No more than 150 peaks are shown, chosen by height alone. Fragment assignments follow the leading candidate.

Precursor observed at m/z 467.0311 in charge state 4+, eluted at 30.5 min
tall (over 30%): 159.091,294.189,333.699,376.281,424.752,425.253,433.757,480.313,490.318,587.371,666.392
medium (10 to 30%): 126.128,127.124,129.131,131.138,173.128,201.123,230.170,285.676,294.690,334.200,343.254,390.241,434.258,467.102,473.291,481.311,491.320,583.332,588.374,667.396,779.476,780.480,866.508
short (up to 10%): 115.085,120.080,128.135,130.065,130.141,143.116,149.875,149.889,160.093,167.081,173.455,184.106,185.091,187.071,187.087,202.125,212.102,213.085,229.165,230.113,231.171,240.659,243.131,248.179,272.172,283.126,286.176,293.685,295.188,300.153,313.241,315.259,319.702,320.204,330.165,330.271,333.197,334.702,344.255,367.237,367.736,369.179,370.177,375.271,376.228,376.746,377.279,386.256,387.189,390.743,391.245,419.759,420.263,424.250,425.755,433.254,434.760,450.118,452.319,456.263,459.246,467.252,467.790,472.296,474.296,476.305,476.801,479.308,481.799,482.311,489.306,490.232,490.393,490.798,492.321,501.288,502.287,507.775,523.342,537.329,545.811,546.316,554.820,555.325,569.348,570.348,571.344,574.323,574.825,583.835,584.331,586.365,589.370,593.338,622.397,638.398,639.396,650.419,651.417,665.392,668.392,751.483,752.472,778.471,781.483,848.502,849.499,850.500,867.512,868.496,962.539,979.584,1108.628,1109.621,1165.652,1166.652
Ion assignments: y2 = 490.318, b2 = 480.313, y3 = 587.371, b5-H2O++ = 424.752, y3++ = 294.189, b5++ = 433.757, imm(W) = 159.091, b3 = 666.392, b3++ = 333.699, b5-H2O++ M+1 = 425.253, tag ion = 230.170, b5++ M+1 = 434.258, b4 = 779.476, y2 M+1 = 491.320, b4++ = 390.241, y3++ M+1 = 294.690, y3 M+1 = 588.374, int. IS-CO = 173.128, y2-NH3 = 473.291, b5 = 866.508, reporter = 131.138, b3++ M+1 = 334.200, b3 M+1 = 667.396, reporter = 129.131, b1 = 343.254, int. IS = 201.123, b4 M+1 = 780.480, reporter = 126.128, y3-NH3++ = 285.676, b8++ = 583.332, reporter = 127.124, reporter = 130.141, reporter = 128.135, a3 = 638.398, b8++ M+1 = 583.835, int. LEG = 300.153, int. SLEG = 387.189, b4++ M+1 = 390.743, b5-H2O = 848.502, b5++ M+2 = 434.760, b5 M+1 = 867.512, b7++ = 554.820, int. PN = 212.102, b5-H2O++ M+2 = 425.755, a2 = 452.319, b8 = 1165.652, b7++ M+1 = 555.325, y3-NH3 = 570.348, b5-H2O M+1 = 849.499, b8 M+1 = 1166.652, b8++ M+2 = 584.331, y3-NH3++ M+1 = 286.176, a4 = 751.483, a1 = 315.259, y2-NH3 M+1 = 474.296, int. EG = 187.071, b4 M+2 = 781.483, b3++ M+2 = 334.702, int. PN-CO = 184.106, a3 M+1 = 639.396, imm(W) M+1 = 160.093, b8-H2O++ = 574.323, y2 M+2 = 492.321, b2++ = 240.659, tag ion M+1 = 231.171, y3++ M+2 = 295.188, b7-H2O++ = 545.811, b1 M+1 = 344.255, b7-H2O++ M+1 = 546.316, b4++ M+2 = 391.245, b7 = 1108.628, b6 = 979.584, int. SLE = 330.165, int. IS M+1 = 202.125, b8-H2O++ M+1 = 574.825, b5-H2O M+2 = 850.500, int. LE = 243.131
Leading candidate: [TMT6plex]-IHWISLEGLPNK[TMT6plex]
Posterior probability: 0.99
Formula: C82[13C]8H143N19[15N]2O21; Theoretical neutral mass: 1864.0976 Da; Precursor error: -1.3 ppm; Matched intensity: 80%; Backbone bonds with an ion: 10 of 11; Precursor neutral mass: 1864.095 Da; Residues whose order the peaks leave open: N11-K12

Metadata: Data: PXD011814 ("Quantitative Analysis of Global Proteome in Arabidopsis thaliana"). The sample under study is from Arabidopsis thaliana. Sample details: material: seedling. Protease for the digest: trypsin. The instrument was Q Exactive, and the fragmentation method was HCD.